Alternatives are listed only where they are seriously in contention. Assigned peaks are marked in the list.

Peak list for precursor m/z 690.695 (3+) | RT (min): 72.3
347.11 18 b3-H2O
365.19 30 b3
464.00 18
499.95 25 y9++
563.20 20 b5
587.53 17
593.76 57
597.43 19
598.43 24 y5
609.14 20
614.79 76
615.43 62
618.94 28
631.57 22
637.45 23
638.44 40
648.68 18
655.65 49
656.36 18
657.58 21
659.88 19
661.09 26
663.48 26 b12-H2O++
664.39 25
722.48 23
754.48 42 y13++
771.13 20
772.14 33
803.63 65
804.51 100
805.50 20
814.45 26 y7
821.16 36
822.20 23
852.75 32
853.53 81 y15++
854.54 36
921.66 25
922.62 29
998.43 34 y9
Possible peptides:
* NLHVVFTM[Oxidation]NPSSEGLK[Label:2H(4)]DR[Label:13C(6)] [0.90]
Molecular formula: C82[13C]6H138[2H]4N26O29S; Monoisotopic mass: 2069.0609 Da; Explained intensity: 25%; Bonds covered: 5 of 17; Measured neutral mass: 2069.063 Da; Residues the ladder does not order: N1-H3, F6-N9, P10-S11, S12-E13, G14-R18

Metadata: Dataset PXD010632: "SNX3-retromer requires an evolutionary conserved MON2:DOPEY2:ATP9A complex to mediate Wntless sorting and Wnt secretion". organism=Homo sapiens. The digesting enzyme was trypsin. Data were collected with CID fragmentation on LTQ Orbitrap Velos. Fragment masses are of low resolution, good to about 0.5 m/z.